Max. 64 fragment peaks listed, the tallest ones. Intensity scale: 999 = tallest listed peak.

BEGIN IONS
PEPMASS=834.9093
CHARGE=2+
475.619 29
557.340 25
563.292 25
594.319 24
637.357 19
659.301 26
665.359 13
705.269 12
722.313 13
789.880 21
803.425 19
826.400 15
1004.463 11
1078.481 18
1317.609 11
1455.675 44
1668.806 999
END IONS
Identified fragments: 594.319 -> b5, 659.301 -> y11^2+, 665.359 -> b6, 826.400 -> p-NH3^2+, 1004.463 -> y8, 1317.609 -> y11, 1668.806 -> p
Peptide: TLHIEAHNETFSNR (uncertain, 60%)

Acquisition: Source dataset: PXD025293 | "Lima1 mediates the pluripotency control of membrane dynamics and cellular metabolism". Source organism: Mus musculus. Experimental condition: treatment: proximity-dependent biotinylation of Lima1 interactors; extract: anti-biotin antibody enrichment of biotinylated peptides. Proteolysis was carried out with trypsin. Measured on timsTOF Pro. Multiply charged fragments may be listed at their singly charged m/z, since the data were charge-deconvoluted.